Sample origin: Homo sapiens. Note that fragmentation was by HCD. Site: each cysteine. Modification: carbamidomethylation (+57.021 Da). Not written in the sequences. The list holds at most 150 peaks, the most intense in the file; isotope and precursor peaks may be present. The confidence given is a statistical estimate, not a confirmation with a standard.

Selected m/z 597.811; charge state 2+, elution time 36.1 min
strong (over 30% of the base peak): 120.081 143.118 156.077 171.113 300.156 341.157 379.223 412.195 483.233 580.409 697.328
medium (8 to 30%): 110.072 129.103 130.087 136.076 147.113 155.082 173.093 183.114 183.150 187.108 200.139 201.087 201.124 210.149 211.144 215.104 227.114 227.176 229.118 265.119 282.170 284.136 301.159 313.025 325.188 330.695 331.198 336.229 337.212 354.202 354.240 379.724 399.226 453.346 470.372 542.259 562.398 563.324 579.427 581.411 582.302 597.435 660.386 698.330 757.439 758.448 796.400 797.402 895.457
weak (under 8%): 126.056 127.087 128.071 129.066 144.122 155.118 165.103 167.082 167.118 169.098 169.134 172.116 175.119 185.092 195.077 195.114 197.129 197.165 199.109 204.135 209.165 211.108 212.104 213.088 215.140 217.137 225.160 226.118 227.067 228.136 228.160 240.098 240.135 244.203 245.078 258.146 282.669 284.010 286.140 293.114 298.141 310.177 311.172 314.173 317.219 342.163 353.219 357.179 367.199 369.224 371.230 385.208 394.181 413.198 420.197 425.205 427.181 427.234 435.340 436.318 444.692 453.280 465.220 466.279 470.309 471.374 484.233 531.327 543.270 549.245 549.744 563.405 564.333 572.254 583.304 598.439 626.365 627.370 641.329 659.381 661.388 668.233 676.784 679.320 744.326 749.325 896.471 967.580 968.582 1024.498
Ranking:
1) GIEVVDVAAGGAH - 99%
Chemical formula: C51H83N15O18
Calculated mass: 1193.6041 Da
Matched intensity: 37%
From protein: E3 ubiquitin-protein ligase HERC2 (HERC2, O95714)
Location: 4090-4102
Precursor neutral mass: 1193.607 Da
Assigned peaks: 110.072 = immonium H; 143.118 = a2; 144.122 = a2 isotope; 156.077 = y1; 171.113 = b2; 172.116 = b2 isotope; 227.114 = y2; 284.136 = y3; 286.140 = internal DVA; 300.156 = b3; 301.159 = b3 isotope; 314.173 = internal VVD; 341.157 = y4; 342.163 = y4 isotope; 357.179 = internal DVAA; 371.230 = a4; 385.208 = internal VDVA; 399.226 = b4; 412.195 = y5; 413.198 = y5 isotope; 483.233 = y6; 484.233 = y6 isotope; 582.302 = y7; 583.304 = y7 isotope; 679.320 = y8-H2O; 697.328 = y8; 698.330 = y8 isotope; 796.400 = y9; 797.402 = y9 isotope; 895.457 = y10